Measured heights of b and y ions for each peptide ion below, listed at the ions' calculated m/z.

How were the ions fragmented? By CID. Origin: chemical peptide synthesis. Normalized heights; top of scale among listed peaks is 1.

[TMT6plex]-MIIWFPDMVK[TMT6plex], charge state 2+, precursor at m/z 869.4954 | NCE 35
> 361.211|0.21 (b1)
> 376.276|0.22 (y1)
> 474.295|0.44 (b2)
> 475.344|0.06 (y2)
> 587.379|0.60 (b3)
> 606.385|0.60 (y3)
> 632.852|0.01 (y8++)
> 689.394|0.02 (y9++)
> 721.412|0.07 (y4)
> 773.458|0.55 (b4)
> 818.464|1.00 (y5)
> 920.527|0.60 (b5)
> 965.533|0.45 (y6)
> 1017.579|0.01 (b6)
> 1132.606|0.29 (b7)
> 1151.612|0.64 (y7)
> 1263.647|0.08 (b8)
> 1264.696|0.37 (y8)
> 1362.715|0.08 (b9)
> 1377.780|0.13 (y9)

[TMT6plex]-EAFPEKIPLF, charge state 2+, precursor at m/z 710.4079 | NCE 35
> 279.170|0.02 (y2)
> 359.213|0.02 (b1)
> 376.223|0.35 (y3)
> 430.250|0.09 (b2)
> 466.258|0.03 (b6++)
> 489.307|0.06 (y4)
> 522.800|0.25 (b7++)
> 531.305|0.01 (y9++)
> 571.326|0.20 (b8++)
> 577.318|0.23 (b3)
> 617.402|0.05 (y5)
> 627.868|1.00 (b9++)
> 674.371|0.08 (b4)
> 803.414|0.09 (b5)
> 843.497|0.02 (y7)
> 931.509|0.19 (b6)
> 990.566|0.01 (y8)
> 1044.593|0.89 (b7)
> 1061.603|0.01 (y9)
> 1254.729|0.01 (b9)

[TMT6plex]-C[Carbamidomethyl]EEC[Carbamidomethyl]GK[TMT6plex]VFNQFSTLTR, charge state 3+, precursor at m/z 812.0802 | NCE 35
> 362.703|0.09 (y6++)
> 389.251|0.06 (y3)
> 390.201|0.18 (b1)
> 490.298|0.18 (y4)
> 519.243|0.27 (b2)
> 557.288|0.03 (y9++)
> 577.330|0.18 (y5)
> 606.822|0.03 (y10++)
> 611.802|1.00 (b6++)
> 648.286|0.36 (b3)
> 661.336|0.61 (b7++)
> 724.399|0.27 (y6)
> 734.870|0.70 (b8++)
> 785.451|0.58 (y11++)
> 791.892|0.91 (b9++)
> 852.457|0.18 (y7)
> 855.921|0.76 (b10++)
> 865.338|0.12 (b5)
> 893.977|0.67 (y13++)
> 929.455|0.55 (b11++)
> 958.499|0.64 (y14++)
> 966.500|0.39 (y8)
> 972.971|0.18 (b12++)
> 1023.020|0.67 (y15++)
> 1080.037|0.09 (b14++)
> 1113.569|0.52 (y9)
> 1130.561|0.82 (b15++)
> 1212.637|0.18 (y10)
> 1222.596|0.03 (b6)
> 1321.664|0.03 (b7)
> 1468.733|0.15 (b8)

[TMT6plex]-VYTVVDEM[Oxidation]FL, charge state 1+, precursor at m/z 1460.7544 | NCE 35
> 492.302|0.07 (b2)
> 593.350|0.15 (b3)
> 692.418|0.29 (b4)
> 791.486|0.41 (b5)
> 906.513|1.00 (b6)
> 1035.556|0.64 (b7)
> 1132.523|0.04 (y9)
> 1182.591|0.45 (b8)
> 1329.660|0.55 (b9)

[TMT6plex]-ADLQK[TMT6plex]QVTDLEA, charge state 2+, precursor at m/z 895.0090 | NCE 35
> 301.207|0.01 (b1)
> 416.234|0.12 (b2)
> 529.318|0.02 (b3)
> 571.850|0.13 (b6++)
> 621.385|0.10 (b7++)
> 657.377|0.04 (b4)
> 671.908|0.08 (b8++)
> 729.422|1.00 (b9++)
> 785.964|0.34 (b10++)
> 850.485|0.63 (b11++)
> 1014.635|0.03 (b5)
> 1132.641|0.03 (y8)
> 1142.693|0.02 (b6)
> 1241.762|0.02 (b7)
> 1260.700|0.01 (y9)
> 1373.784|0.06 (y10)
> 1488.811|0.02 (y11)

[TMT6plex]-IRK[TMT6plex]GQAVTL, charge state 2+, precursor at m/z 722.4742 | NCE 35
> 343.254|0.03 (b1)
> 457.321|0.08 (b4++)
> 499.355|0.06 (b2)
> 521.350|0.23 (b5++)
> 551.351|0.03 (y8++)
> 556.869|0.63 (b6++)
> 588.335|0.02 (y6)
> 606.403|1.00 (b7++)
> 656.927|0.75 (b8++)
> 856.613|0.01 (b3)
> 945.593|0.07 (y7)
> 1041.693|0.02 (b5)
> 1101.694|0.06 (y8)
> 1112.730|0.03 (b6)
> 1211.799|0.03 (b7)

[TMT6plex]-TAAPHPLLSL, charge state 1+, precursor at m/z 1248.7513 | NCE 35
> 402.255|0.17 (b2)
> 445.302|0.08 (y4)
> 473.292|0.51 (b3)
> 542.355|0.25 (y5)
> 570.345|0.06 (b4)
> 679.414|0.28 (y6)
> 707.404|1.00 (b5)
> 776.466|0.32 (y7)
> 804.457|0.06 (b6)
> 847.504|0.09 (y8)
> 917.541|0.24 (b7)
> 918.541|0.83 (y9)
> 1030.625|0.31 (b8)
> 1117.657|0.08 (b9)

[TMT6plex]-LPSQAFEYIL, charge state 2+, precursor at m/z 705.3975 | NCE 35
> 343.254|0.29 (b1)
> 655.398|0.14 (b4)
> 873.503|0.29 (b6)
> 1002.546|0.57 (b7)
> 1067.541|0.29 (y9)
> 1165.609|1.00 (b8)

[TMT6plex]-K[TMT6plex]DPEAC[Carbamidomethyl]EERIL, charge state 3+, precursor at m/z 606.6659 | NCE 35
> 294.218|0.03 (b1++)
> 351.731|1.00 (b2++)
> 401.287|0.02 (y3)
> 464.779|0.05 (b4++)
> 500.297|0.02 (b5++)
> 530.330|0.06 (y4)
> 580.313|0.02 (b6++)
> 644.834|0.12 (b7++)
> 702.455|0.02 (b2)
> 709.355|0.04 (b8++)
> 890.440|0.03 (y7)
> 1116.535|0.33 (y9)

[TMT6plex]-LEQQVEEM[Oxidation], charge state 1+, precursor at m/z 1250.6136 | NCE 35
> 472.297|0.09 (b2)
> 600.355|0.12 (b3)
> 728.414|0.34 (b4)
> 827.482|0.47 (b5)
> 956.525|0.54 (b6)
> 1085.568|1.00 (b7)

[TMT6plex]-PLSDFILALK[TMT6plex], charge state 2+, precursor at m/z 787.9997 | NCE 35
> 376.276|0.42 (y1)
> 440.307|0.11 (b2)
> 489.360|0.21 (y2)
> 527.339|0.11 (b3)
> 560.397|0.32 (y3)
> 642.366|1.00 (b4)
> 673.481|0.42 (y4)
> 902.518|0.37 (b6)
> 933.633|0.68 (y6)
> 1015.603|0.32 (b7)
> 1048.660|0.16 (y7)
> 1086.640|0.32 (b8)
> 1135.692|0.21 (y8)
> 1199.724|0.21 (b9)